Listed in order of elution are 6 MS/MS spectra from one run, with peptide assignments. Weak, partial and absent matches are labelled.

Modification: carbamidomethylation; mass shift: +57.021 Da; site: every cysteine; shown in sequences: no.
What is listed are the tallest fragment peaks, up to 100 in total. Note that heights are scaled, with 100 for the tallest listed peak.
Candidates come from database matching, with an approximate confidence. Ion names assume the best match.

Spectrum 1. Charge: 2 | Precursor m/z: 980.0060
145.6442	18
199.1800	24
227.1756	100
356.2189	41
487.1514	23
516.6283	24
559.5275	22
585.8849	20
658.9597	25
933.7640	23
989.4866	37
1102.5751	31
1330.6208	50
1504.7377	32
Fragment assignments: y9+ at 989.49, y10+ at 1102.58, y14+ at 1504.74, b2+ at 227.18, b3+ at 356.22, a2+ at 199.18
Best hit: ILEVN[Deamidated]GETLSVEVNTGQR, probability 85% / none of these, probability 15%

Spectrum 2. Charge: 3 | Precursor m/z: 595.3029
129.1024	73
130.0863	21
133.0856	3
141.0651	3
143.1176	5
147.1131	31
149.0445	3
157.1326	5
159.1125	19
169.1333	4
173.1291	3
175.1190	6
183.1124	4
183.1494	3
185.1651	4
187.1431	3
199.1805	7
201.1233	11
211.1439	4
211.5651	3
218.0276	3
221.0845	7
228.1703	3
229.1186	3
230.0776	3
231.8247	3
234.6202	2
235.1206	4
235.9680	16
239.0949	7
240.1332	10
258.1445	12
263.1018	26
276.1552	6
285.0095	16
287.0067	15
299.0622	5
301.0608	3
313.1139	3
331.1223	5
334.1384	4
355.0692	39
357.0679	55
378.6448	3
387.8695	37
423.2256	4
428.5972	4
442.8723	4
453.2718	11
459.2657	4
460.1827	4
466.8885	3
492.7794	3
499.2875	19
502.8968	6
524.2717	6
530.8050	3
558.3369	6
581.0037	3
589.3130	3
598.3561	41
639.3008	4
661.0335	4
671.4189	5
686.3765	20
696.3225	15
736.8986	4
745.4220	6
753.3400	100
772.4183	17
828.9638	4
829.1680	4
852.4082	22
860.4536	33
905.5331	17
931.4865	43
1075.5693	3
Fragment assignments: y1+ at 147.11, y2+ at 276.16, y3+ at 423.23, y4+ at 524.27, y5+ at 639.30, y6+ at 696.32, y7+ at 753.34, y8+ at 852.41, b5+ at 499.29, b6+ at 598.36, b7+ at 745.42, b8+ at 860.45, b9+ at 931.49, y1-H2O+ at 129.10, y1-NH3+ at 130.09, y2-H2O+ at 258.14, GGD internal at 230.08, GGDT internal at 331.12, FDA internal at 334.14
Best hit: KGVDVVFDAVGGDTFEK selected as M+1, probability 98%

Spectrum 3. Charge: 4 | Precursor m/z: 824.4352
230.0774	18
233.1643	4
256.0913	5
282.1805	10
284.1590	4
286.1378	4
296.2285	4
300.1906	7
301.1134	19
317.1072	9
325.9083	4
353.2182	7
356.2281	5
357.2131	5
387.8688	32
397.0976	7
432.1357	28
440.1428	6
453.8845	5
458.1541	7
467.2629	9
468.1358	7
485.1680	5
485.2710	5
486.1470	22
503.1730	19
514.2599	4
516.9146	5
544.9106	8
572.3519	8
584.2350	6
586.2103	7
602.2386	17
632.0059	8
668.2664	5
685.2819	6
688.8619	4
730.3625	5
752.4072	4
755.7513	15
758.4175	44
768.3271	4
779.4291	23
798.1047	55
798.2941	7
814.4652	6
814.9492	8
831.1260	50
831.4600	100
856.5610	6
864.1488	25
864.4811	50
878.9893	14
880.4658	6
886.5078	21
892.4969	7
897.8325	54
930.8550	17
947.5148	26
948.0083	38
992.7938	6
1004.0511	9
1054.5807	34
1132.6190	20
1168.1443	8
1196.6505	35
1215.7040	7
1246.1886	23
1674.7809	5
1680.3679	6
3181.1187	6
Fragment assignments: y5+ at 572.35, y7+ at 758.42, y8+ at 886.51, y16++ at 814.47, y17++ at 878.99, y18++ at 947.51, y18+++ at 632.01, y19++ at 1004.05, y20++ at 1054.58, y22++ at 1132.62, y23++ at 1168.14, y24++ at 1196.65, y24+++ at 798.10, y25++ at 1246.19, y25+++ at 831.13, y26+++ at 864.15, y27+++ at 897.83, y28+++ at 930.86, b3+ at 317.11, b4+ at 432.14, b5+ at 503.17, b6+ at 602.24, b5-H2O+ at 485.17, b5-NH3+ at 486.15, b6-H2O+ at 584.24, b7-H2O+ at 685.28, DN internal at 230.08, VTV-H2O internal at 282.18, DAV internal at 286.14, VTV internal at 300.19, NDA internal at 301.11, TVVG internal at 357.21, y25+++ isotope at 831.46, y26+++ isotope at 864.48, y18++ isotope at 948.01
Best hit: SDNDAVTVVGAGVTLHEAISAANTLKGEGINIR selected as M+2, probability 99%

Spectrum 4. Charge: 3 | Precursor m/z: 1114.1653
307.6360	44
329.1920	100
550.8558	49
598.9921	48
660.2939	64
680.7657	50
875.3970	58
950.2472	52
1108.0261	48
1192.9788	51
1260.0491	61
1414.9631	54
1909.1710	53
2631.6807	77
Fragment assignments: y3+ at 329.19, y6+ at 660.29, y8+ at 875.40
Best hit: ATDDKLSEIDWALNMEICDMINTSEDGPR selected as M+1, probability 60% / none of these, probability 40%

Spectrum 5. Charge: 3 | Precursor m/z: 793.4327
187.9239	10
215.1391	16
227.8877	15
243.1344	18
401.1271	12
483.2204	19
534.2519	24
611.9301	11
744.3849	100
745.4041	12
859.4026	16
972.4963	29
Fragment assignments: y6+ at 534.25, y8+ at 744.38, y9+ at 859.40, y10+ at 972.50, b2+ at 243.13, a2+ at 215.14, PNGVD internal at 483.22
Best hit: ELLLLEPNGVDLVLDPLGGADSK selected as M+1, probability 55% / ELLLLEPN[Deamidated]GVDLVLDPLGGADSK, probability 5% / none of these, probability 40%

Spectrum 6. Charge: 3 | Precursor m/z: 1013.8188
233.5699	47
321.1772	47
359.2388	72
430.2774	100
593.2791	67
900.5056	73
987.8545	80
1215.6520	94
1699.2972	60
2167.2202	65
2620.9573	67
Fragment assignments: y3+ at 359.24, y4+ at 430.28, y8+ at 900.51, y11+ at 1215.65
Best hit: ASEVCGSVEM[Oxidation]DTTLEVVDSLIEDLAAIR selected as M+1, probability 60% / none of these, probability 40%

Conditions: The specimen is from Trichoplax sp. H2. Sample details: material: whole animals. Protease used: trypsin. These are HCD spectra acquired on Q Exactive.